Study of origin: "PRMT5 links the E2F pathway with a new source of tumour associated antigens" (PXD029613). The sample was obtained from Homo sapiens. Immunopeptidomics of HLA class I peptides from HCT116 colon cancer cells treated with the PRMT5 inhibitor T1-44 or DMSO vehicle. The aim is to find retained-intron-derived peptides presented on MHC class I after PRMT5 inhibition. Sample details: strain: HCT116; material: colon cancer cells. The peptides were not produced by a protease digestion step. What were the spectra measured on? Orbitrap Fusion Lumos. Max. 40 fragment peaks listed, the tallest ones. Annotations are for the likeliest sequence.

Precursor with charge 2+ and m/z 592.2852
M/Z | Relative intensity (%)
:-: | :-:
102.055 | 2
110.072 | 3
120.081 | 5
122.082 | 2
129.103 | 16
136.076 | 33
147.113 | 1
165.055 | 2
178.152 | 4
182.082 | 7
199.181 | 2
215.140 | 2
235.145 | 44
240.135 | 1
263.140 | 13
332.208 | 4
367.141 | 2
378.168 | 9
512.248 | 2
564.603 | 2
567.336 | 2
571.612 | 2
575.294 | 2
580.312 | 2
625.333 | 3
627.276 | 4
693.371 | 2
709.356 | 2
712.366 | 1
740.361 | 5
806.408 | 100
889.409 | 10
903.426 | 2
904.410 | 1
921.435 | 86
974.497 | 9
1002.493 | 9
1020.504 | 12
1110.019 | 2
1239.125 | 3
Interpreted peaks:
ion	m/z
y6	806.41
y7	921.44
a2	235.15
imm(Y)	136.08
b2	263.14
y8	1020.50
b7	889.41
b8	1002.49
a8	974.50
b3	378.17
y1	182.08
PEREI internal	625.33
y5	709.36
imm(E)	102.06
y4	580.31
y7-H2O	903.43
PERE internal	512.25
y7-NH3	904.41
Assignment: YVDPEREIY
Posterior probability: 99%
Mods: none; Theoretical neutral mass: 1182.5557 Da; Matched intensity: 84%; Cleavages seen: 7 of 8; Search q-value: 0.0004; Protein match: Peroxiredoxin-like 2C (PRXL2C, Q7RTV5); Taxon: Homo sapiens; Measured neutral mass: 1182.556 Da; Order taken from the database: R6-E7